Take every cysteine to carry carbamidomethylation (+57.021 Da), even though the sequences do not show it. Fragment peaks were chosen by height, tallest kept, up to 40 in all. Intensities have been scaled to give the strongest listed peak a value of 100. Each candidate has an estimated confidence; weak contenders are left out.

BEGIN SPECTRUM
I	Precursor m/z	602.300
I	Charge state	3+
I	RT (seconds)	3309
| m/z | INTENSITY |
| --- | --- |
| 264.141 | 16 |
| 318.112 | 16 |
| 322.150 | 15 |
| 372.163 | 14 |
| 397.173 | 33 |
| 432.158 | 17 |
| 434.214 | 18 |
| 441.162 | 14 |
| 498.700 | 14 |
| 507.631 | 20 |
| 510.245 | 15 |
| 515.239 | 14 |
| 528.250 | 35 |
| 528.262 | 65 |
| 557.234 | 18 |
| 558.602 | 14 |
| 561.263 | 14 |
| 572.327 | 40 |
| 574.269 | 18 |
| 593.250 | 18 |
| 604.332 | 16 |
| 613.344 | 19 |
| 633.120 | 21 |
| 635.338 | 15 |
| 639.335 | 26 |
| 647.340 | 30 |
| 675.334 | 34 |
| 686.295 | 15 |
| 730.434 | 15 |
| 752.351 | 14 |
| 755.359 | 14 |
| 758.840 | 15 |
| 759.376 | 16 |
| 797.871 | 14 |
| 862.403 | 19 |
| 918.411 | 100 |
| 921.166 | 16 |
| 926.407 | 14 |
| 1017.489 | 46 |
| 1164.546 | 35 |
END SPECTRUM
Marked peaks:
m/z 572.327: y4
m/z 918.411: y7 +GCE
m/z 1017.489: y8 +V
m/z 1164.546: y9 +F
m/z 639.335: y10++ +I
m/z 797.871: y13++ +SET
m/z 528.262: b5
m/z 574.269: y9-NH3++
m/z 510.245: b5-H2O
m/z 675.334: int(PSETIF)
Rank 1: LPSETIFVGCEFLHR (strong)
Modifications: only the fixed ones
Theoretical neutral mass: 1803.8978 Da
Intensity explained: 43%
Bond coverage: 6 of 14
Order not shown by the fragments: L1-P2, S3-T5, G9-E11, F12-R15

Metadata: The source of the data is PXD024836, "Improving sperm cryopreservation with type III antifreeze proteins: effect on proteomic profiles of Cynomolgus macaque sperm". Experimental condition: organism: Macaca fascicularis; material: sperm. Protein digestion was performed with trypsin. Instrument | timsTOF Pro.